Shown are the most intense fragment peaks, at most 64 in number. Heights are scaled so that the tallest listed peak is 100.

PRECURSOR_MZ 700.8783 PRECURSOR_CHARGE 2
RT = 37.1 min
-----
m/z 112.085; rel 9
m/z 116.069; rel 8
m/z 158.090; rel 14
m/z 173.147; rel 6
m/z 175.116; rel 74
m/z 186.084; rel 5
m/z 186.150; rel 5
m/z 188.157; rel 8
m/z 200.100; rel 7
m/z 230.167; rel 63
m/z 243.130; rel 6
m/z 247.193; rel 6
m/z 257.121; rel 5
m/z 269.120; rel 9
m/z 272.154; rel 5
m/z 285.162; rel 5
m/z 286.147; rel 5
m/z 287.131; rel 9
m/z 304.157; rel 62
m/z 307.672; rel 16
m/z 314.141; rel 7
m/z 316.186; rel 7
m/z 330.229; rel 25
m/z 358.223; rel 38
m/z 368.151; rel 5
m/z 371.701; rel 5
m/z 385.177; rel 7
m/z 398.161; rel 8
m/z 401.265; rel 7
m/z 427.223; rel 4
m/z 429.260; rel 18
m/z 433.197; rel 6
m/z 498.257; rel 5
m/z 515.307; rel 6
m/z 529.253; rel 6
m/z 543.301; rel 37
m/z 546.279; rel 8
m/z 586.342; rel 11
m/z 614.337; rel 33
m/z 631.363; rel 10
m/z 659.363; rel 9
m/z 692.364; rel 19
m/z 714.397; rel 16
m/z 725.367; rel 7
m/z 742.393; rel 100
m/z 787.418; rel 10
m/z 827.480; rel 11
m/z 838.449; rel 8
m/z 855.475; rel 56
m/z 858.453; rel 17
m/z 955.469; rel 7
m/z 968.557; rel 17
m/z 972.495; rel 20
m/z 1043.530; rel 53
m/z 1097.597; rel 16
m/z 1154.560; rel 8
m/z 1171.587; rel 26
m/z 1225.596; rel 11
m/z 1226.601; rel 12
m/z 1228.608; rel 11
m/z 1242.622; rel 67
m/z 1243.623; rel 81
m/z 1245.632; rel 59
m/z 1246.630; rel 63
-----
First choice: [TMT6plex]-QANAQLLEER, probability 0.99
Theoretical neutral mass: 1399.7622 Da
Error: -14.4 ppm
Share of listed intensity explained: 65%
Cleavages seen: 9 of 9
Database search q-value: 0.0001
From protein: Mitotic spindle assembly checkpoint protein MAD1 (Mad1l1, Q9WTX8)
Protein positions: 375-384
Protein's organism: Mus musculus
Order not shown by the fragments: none
Identified fragments:
immonium R-NH3	112.09
y1-NH3+	158.09
y1+	175.12
int. AN	186.08
int. AQ	200.10
tag ion	230.17
int. LE	243.13
int. ANA	257.12
y2-H2O+	286.15
y2-NH3+	287.13
y2+	304.16
int. NAQ	314.14
a1+	330.23
b1+	358.22
int. ANAQ	385.18
a2+	401.27
int. NAQL	427.22
b2+	429.26
y3+	433.20
a3+	515.31
y4-NH3+	529.25
b3+	543.30
y4+	546.28
a4+	586.34
b4+	614.34
y5+	659.36
precursor-NH3++	692.36
a5+	714.40
b5-NH3+	725.37
b5+	742.39
y6+	787.42
a6+	827.48
b6-NH3+	838.45
b6+	855.48
y7+	858.45
y8-NH3+	955.47
b7+	968.56
y8+	972.50
y9+	1043.53
b8+	1097.60

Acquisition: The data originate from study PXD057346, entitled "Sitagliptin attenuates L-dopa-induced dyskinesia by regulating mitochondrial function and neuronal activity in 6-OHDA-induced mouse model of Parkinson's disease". Origin (species): Mus musculus. The sample: run type: fraction series; material: striatum; mixed conditions: vehicle + L-dopa and sitagliptin + L-dopa; fraction: fraction 01. Protein cleavage by trypsin. MS/MS on Orbitrap Exploris 240, fragmentation by HCD.